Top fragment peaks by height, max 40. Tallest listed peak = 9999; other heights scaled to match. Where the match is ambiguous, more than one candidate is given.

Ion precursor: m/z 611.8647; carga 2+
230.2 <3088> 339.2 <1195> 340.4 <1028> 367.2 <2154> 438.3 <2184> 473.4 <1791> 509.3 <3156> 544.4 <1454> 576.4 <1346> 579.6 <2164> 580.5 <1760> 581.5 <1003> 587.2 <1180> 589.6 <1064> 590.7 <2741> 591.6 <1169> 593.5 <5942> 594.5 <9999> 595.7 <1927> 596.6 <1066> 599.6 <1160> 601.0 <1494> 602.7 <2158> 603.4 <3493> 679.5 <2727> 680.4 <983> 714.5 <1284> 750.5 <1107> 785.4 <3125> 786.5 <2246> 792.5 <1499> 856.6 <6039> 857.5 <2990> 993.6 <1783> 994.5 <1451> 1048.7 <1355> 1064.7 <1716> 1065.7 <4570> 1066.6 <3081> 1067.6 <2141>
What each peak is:
544.4: y5
714.5: y7 +VA
785.4: y8 +A
856.6: y9 +A
367.2: b1 +(+229.16)-H
438.3: b2 +A
509.3: b3 +A
679.5: b5 +VA
792.5: b6 +L
1048.7: b9 +GQA
339.2: a1
602.7: p-H2O^2+
680.4: b5 isotope
857.5: y9 isotope
Best candidate: (+229.16)-HAAVALGQAR - confident, 99%
PTMs: a TMT 6/10/11-plex tag on the N-terminus | Error: +0.3 ppm | Share of listed intensity explained: 34% | Bond coverage: 6 of 9 | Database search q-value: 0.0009 | From protein: Histone-lysine N-methyltransferase 2B (KMT2B, Q9UMN6) | Protein positions: 874-883 | Protein's organism: Homo sapiens

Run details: Taxon: Homo sapiens. The proteins had been digested by trypsin. For these measurements the instrument was Orbitrap Fusion and fragmentation was done by CID. Expect fragment mass errors of up to 0.5 m/z.